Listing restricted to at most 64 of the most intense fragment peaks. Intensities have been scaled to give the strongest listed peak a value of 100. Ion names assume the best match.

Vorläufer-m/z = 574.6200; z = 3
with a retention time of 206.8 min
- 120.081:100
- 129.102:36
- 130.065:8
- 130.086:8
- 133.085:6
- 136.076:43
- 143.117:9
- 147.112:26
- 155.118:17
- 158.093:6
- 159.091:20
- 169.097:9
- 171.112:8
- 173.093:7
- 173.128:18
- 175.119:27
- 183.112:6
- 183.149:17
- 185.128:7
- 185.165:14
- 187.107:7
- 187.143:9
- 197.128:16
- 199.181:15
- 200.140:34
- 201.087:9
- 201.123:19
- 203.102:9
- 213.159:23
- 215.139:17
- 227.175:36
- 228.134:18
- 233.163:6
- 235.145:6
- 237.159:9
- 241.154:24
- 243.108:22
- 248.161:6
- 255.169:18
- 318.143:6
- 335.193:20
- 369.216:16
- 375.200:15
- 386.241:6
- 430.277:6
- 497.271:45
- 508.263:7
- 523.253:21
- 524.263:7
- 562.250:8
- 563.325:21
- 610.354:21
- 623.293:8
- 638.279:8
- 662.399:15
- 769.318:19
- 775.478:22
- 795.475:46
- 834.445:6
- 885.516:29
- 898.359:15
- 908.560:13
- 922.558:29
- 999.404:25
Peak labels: 129.102 y1-H2O, 130.086 y1-NH3, 147.112 y1, 227.175 a2, 237.159 b2-H2O, 248.161 y2, 255.169 b2, 335.193 y3, 369.216 b3, 497.271 b4, 523.253 y5, 610.354 b5, 638.279 y6, 769.318 y7, 898.359 y8, 999.404 y9
Candidates, best first:
- [Acetyl]-VINQILTEMDGMSTK | 0.99
Modifications: acetylation on the N-terminus; Calculated mass: 1720.8376 Da; Precursor error: +0.4 ppm; Matched intensity: 29%; Bond coverage: 12 of 14; From protein: Transitional endoplasmic reticulum ATPase (VCP, P55072); Residues: 600-614; Order not shown by the fragments: V1-I2, G11-M12

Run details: Species: Homo sapiens. Sample details: strain: OVISE; material: cultured cells; genotype: ARID1A mutant with tet-inducible wild-type ARID1A; treatment: vehicle (DMSO); time: 96 h; medium: RPMI 1640 with 10% fetal calf serum. Protease used: trypsin. Fragmentation mode: HCD.